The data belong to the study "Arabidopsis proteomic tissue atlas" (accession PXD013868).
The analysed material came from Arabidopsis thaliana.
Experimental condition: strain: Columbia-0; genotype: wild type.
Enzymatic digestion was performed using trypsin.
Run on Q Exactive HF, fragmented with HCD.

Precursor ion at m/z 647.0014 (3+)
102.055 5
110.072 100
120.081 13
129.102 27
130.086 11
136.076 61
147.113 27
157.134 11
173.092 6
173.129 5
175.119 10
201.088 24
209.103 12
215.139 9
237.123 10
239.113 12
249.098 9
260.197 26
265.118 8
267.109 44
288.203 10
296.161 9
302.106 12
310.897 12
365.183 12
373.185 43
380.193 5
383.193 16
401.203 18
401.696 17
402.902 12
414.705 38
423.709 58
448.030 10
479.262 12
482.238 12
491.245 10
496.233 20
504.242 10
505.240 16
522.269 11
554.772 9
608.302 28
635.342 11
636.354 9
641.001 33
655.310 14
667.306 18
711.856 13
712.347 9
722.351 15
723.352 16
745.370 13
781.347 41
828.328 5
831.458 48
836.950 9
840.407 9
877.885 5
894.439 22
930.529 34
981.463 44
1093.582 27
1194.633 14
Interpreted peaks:
| m/z | ion |
|---|---|
| 147.113 | y1+ |
| 260.197 | y2+ |
| 831.458 | y7+ |
| 930.529 | y8+ |
| 1093.582 | y9+ |
| 1194.633 | y10+ |
| 836.950 | y14++ |
| 267.109 | b2+ |
| 380.193 | b3+ |
| 479.262 | b4+ |
| 608.302 | b5+ |
| 745.370 | b6+ |
| 373.185 | b6++ |
| 423.709 | b7++ |
| 505.240 | b8++ |
| 554.772 | b9++ |
| 655.310 | b11++ |
| 711.856 | b12++ |
| 840.407 | b14++ |
| 129.102 | y1-H2O+ |
| 130.086 | y1-NH3+ |
| 722.351 | y12-NH3++ |
| 249.098 | b2-H2O+ |
| 414.705 | b7-H2O++ |
| 496.233 | b8-H2O++ |
| 239.113 | a2+ |
| 641.001 | precursor-H2O+++ |
| 237.123 | int. TY-CO |
| 265.118 | int. TY |
| 102.055 | imm(E) |
| 110.072 | imm(H) |
| 136.076 | imm(Y) |
Best candidate: HELVEHTYVSNLQEIK (confidence 0.99)
Chemical formula: C86H135N23O28 | Calculated monoisotopic mass: 1937.9847 Da | Backbone bonds with an ion: 12 of 15 | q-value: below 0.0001 | Protein's organism: Arabidopsis thaliana | Measured neutral mass: 1937.982 Da | Order not shown by the fragments: H1-E2, S10-N11, Q13-E14